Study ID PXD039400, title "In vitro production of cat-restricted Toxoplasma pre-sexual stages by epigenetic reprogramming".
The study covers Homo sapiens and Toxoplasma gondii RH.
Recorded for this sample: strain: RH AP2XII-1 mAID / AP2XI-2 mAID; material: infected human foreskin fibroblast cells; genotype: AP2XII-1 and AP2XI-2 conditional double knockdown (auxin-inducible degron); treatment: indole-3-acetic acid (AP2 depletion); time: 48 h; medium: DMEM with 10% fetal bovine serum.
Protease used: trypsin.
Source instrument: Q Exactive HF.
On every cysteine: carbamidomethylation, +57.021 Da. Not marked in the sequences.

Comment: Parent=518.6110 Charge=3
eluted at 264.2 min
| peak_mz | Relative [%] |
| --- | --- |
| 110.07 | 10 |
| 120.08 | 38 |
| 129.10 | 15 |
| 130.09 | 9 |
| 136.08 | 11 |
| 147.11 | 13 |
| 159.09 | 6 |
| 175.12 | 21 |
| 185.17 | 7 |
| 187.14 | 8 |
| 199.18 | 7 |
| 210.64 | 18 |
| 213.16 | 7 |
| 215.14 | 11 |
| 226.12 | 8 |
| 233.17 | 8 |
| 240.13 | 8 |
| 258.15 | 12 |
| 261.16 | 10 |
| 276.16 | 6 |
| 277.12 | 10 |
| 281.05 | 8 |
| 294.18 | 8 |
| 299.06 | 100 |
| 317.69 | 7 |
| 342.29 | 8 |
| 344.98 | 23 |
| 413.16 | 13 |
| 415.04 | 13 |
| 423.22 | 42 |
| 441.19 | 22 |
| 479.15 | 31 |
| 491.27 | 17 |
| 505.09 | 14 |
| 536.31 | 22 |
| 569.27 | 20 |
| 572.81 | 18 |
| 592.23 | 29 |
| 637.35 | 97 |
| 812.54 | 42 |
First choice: VLSM[Oxidation]EDLLTLFEK
Match probability: 0.99
Theoretical neutral mass: 1552.8058 Da | Share of listed intensity explained: 34% | Backbone bonds with an ion: 6 of 12 | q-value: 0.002 | Protein match: threonine--tRNA ligase (BN1205_007520, B9Q2S1) | Taxon: Toxoplasma gondii | Observed mass: 1552.811 Da
Assignments: 120.08 is immonium F, 129.10 is y1-H2O, 130.09 is y1-NH3, 147.11 is y1, 185.17 is a2, 213.16 is b2, 258.15 is y2-H2O, 276.16 is y2, 423.22 is y3, 536.31 is y4, 637.35 is y5